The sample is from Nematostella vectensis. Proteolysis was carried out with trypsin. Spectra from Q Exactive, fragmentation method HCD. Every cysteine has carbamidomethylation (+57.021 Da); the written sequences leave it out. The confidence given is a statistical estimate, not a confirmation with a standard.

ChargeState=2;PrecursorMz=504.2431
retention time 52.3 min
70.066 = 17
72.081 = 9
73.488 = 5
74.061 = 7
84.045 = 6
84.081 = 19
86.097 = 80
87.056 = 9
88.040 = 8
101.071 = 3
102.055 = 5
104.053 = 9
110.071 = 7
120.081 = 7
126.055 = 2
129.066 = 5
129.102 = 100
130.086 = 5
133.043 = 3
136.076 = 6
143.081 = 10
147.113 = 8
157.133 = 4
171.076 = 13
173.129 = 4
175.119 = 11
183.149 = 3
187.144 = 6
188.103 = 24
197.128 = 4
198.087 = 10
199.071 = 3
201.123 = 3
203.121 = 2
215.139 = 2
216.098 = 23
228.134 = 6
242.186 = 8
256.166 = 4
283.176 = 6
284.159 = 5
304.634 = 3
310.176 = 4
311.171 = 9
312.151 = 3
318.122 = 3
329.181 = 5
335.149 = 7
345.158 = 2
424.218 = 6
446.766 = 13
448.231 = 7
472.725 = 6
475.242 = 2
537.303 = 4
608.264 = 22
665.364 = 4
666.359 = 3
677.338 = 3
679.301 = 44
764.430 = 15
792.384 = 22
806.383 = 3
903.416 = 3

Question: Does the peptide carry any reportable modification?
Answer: No.

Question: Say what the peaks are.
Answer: 86.097 [immonium L/I]; 679.301 [y5]; 188.103 [a2]; 216.098 [b2]; 608.264 [y4]; 792.384 [y6]; 175.119 [y1]; 198.087 [b2-18]; 311.171 [b3-18]; 87.056 [a1]; 74.061 [immonium T]; 335.149 [y2]; 448.231 [y3]; 187.144 [internal TL-28]; 329.181 [b3]; 197.128 [internal TL-18]; 199.071 [b2-17]; 304.634 [y4^2]; 318.122 [y2-17]; 312.151 [b3-17]; 133.043 [immonium C(cam)]; 345.158 [internal LAC]; 215.139 [internal TL]

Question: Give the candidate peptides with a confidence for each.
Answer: NTLACICR (confident, 99%)

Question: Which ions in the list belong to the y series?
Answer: y1, y2, y3, y4, y5 and y6.

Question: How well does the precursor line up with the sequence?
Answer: The expected m/z is 504.2417, making the error +2.8 ppm.

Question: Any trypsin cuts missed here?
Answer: No.